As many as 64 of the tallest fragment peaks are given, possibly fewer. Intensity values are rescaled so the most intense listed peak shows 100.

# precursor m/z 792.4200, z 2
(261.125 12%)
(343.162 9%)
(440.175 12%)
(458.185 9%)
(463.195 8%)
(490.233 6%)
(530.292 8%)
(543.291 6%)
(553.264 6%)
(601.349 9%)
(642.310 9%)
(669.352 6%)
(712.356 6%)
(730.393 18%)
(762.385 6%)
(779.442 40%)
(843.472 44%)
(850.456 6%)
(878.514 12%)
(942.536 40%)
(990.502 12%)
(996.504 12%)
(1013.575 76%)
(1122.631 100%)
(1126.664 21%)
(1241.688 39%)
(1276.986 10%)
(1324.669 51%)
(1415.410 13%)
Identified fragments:
mz,ion
601.349,y_7
730.393,y_8 +E
843.472,y_9 +I
942.536,y_10 +V
1013.575,y_11 +A
1126.664,y_12 +I
1241.688,y_13 +D
343.162,b_3 +ENV
458.185,b_4 +D
642.310,b_6 +IA
440.175,b_4-H2O
553.264,b_5-H2O
Interpretation: ENVDIAVIEAGLGGAR
Probability: 0.90
PTMs: none; Elemental formula: C67H114N20O24; Theoretical neutral mass: 1582.8315 Da; Mass error: -3.8 ppm; Intensity explained: 48%; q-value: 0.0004; Stretches of unproven order: E1-V3, A10-R16

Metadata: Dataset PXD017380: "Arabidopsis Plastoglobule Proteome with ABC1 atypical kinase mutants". The origin of the sample is Arabidopsis thaliana. Conditions of this sample: strain: Col-0; time: 2.5 weeks growth; medium: soil, 16 hour photoperiod. The protease here was trypsin. Data acquired on Q Exactive.